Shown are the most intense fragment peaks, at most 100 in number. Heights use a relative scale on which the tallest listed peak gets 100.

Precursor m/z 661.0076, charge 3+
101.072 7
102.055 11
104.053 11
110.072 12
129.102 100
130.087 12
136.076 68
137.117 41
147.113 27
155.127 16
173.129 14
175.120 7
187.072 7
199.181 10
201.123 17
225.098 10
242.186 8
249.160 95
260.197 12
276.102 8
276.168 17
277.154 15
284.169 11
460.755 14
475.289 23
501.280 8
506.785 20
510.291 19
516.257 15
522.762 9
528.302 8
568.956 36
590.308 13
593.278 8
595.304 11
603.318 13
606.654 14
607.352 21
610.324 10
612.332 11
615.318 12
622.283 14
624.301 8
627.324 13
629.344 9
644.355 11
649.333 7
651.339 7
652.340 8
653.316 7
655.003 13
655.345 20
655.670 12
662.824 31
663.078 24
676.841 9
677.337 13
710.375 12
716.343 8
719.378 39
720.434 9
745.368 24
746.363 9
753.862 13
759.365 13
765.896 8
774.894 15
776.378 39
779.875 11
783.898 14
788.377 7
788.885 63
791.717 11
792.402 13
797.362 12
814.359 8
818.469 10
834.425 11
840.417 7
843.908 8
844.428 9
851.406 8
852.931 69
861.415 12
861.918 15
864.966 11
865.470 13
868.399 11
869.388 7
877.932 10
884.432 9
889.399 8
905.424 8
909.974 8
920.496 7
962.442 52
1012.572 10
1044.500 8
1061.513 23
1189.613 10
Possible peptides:
1) YIKSHYKVGEN(+0.98)ADSQIK (confidence 99%)
Modified residues: deamidation on N11
Matched intensity: 59%
Protein: Histone H1.0 (H1-0, P07305)
Location: 53-69
Protein's organism: Homo sapiens
Observed mass: 1980.001 Da
What each peak is:
- y1, 147.113
- y2, 260.197
- y4, 475.289
- y5, 590.308
- y7, 776.378
- y8, 905.424
- y9, 962.442
- y10, 1061.513
- y11, 1189.613
- y11++, 595.304
- y12++, 676.841
- y13++, 745.368
- y14++, 788.885
- y15++, 852.931
- y15+++, 568.956
- y16+++, 606.654
- b2, 277.154
- b5, 629.344
- b6, 792.402
- b7, 920.496
- b7++, 460.755
- b8++, 510.291
- b10++, 603.318
- b13++, 753.862
- b15++, 861.415
- y1-H2O, 129.102
- y1-NH3, 130.087
- y2-H2O, 242.186
- y7-NH3, 759.365
- y10-NH3, 1044.500
- y14-H2O++, 779.875
- y15-NH3++, 844.428
- b8-H2O++, 501.280
- b14-H2O++, 788.377
- a2, 249.160
- p-H2O+++, 655.003
- internal-GE, 187.072
- internal-SH, 225.098
- internal-KSHY, 516.257
- immonium Q, 101.072
- immonium E, 102.055
- immonium H, 110.072
- immonium Y, 136.076
- y12++ isotope, 677.337
- b15++ isotope, 861.918

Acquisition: Species of origin: Homo sapiens. Conditions of this sample: material: prostate tissue, FFPE radical prostatectomy; extract: whole cell protein extract, FASP digest; method: super-SILAC spike-in, SAX fractionation, Q Exactive. The digestion used trypsin. Fragmented by HCD.